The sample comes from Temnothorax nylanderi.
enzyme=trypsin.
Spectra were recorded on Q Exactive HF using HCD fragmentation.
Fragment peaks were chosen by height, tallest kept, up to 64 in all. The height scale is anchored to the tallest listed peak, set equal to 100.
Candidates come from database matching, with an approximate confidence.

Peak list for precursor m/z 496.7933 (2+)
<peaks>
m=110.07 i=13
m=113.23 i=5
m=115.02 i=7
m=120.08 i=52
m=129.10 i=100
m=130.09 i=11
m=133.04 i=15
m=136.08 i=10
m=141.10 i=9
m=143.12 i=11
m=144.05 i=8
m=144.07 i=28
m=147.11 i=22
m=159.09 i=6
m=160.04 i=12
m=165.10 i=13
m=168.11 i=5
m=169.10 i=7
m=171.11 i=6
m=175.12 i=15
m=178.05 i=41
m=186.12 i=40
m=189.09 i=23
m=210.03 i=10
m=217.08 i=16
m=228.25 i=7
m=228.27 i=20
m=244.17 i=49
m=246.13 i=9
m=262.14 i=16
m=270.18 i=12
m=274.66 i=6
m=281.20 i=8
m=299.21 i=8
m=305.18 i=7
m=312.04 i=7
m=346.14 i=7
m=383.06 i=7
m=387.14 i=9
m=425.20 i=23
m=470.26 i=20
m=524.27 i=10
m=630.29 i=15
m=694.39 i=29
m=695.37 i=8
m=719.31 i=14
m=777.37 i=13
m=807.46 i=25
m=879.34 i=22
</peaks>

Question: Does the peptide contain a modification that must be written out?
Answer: No modification to report.

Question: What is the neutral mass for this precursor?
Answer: Neutral mass: 991.572 Da; formula: (m/z − 1.00728) × 2.

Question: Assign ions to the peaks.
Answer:
129.10  y1-H2O
130.09  y1-NH3
136.08  imm. Y
147.11  y1
168.11  b2-H2O
169.10  b2-NH3
186.12  b2
262.14  y2
270.18  internal GIV
281.20  b3-H2O
299.21  b3
425.20  y3
524.27  y4
807.46  y7

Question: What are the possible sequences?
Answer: GKIGIVYDK, probability 99%

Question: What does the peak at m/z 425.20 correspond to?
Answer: It is y3 at m/z 425.20: the last 3 residues (YDK), charge 1+.

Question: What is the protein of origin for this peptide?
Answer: Apolipophorins (LOC112453878, A0A6J1PMU0, Temnothorax curvispinosus), residues 1281 to 1289; it is shared, with other genes numbering 1.